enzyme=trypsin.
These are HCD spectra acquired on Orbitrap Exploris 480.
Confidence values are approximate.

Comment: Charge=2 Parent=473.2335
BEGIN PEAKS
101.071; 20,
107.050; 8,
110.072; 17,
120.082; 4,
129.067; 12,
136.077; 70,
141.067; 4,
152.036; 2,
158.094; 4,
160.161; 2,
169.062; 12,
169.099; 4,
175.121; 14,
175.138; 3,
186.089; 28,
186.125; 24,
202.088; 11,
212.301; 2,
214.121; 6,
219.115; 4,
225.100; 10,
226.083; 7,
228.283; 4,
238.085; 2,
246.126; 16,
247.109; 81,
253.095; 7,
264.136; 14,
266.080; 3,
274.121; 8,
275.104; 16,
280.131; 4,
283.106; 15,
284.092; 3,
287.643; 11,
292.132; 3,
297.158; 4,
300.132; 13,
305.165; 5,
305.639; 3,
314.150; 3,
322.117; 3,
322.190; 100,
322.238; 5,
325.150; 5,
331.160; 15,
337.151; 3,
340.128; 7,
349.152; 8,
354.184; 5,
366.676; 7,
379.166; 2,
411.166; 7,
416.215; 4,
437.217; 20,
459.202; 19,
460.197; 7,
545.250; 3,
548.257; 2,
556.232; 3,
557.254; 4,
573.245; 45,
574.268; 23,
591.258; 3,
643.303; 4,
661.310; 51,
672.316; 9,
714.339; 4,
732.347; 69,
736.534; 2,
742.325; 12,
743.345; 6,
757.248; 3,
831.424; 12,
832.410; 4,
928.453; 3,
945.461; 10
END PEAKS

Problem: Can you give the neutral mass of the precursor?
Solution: 944.452 Da, from (m/z − 1.00728) × 2.

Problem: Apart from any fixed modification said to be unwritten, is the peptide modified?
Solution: No modifications to list.

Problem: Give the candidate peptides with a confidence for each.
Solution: NVASHDFR
ID confidence: confident

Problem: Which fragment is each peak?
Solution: 175.121 y_1; 322.190 y_2; 437.217 y_3; 287.643 y_4^2+; 661.310 y_5; 331.160 y_5^2+; 732.347 y_6; 366.676 y_6^2+; 831.424 y_7; 416.215 y_7^2+; 214.121 b_2; 158.094 y_1-17; 305.165 y_2-17; 557.254 y_4-17; 643.303 y_5-18; 714.339 y_6-18; 354.184 b_4-18; 246.126 b_5-18^2+; 186.125 a_2; 945.461 p; 225.100 internal SH; 253.095 internal HD; 322.117 internal SHD-18; 340.128 internal SHD; 411.166 internal ASHD; 110.072 Imm-H; 120.082 Imm-F